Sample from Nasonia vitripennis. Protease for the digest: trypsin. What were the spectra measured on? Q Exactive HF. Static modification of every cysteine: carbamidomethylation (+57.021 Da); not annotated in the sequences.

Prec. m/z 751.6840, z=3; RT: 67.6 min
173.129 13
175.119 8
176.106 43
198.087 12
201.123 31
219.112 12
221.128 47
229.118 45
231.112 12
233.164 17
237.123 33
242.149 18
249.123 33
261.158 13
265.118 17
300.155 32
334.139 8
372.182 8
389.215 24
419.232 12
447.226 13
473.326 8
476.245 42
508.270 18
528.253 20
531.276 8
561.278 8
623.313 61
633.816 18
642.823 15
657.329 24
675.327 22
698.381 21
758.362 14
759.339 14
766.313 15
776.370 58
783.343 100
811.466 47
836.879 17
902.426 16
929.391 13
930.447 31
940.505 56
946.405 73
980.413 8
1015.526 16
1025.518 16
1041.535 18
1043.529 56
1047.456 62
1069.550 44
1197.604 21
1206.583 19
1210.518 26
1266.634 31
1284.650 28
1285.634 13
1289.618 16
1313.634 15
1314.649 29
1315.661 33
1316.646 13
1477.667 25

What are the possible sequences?
1) FTFAAHTPGIYTYCFSNQK, 99%

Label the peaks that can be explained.
- 219.112: FA internal
- 221.128: a2
- 231.112: b2-H2O
- 237.123: YT-CO internal
- 249.123: b2
- 265.118: YT internal
- 389.215: y3
- 476.245: y4
- 623.313: y5
- 675.327: b6
- 758.362: b7-H2O
- 766.313: y6-NH3
- 776.370: b7
- 783.343: y6
- 930.447: b9
- 946.405: y7
- 1025.518: b10-H2O
- 1043.529: b10
- 1047.456: y8
- 1206.583: b11
- 1210.518: y9
- 1289.618: b12-H2O
- 1477.667: y12

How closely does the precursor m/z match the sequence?
The calculated m/z comes out at 751.6860, for an error of -2.6 ppm.

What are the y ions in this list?
y3, y4, y5, y6, y7, y8, y9 and y12.

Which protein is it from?
GOLD domain-containing protein (100119838, A0A7M7G962), residues 79 to 97.

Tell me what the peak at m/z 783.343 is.
m/z 783.343 represents y6, namely the last 6 residues (CFSNQK), charge 1+.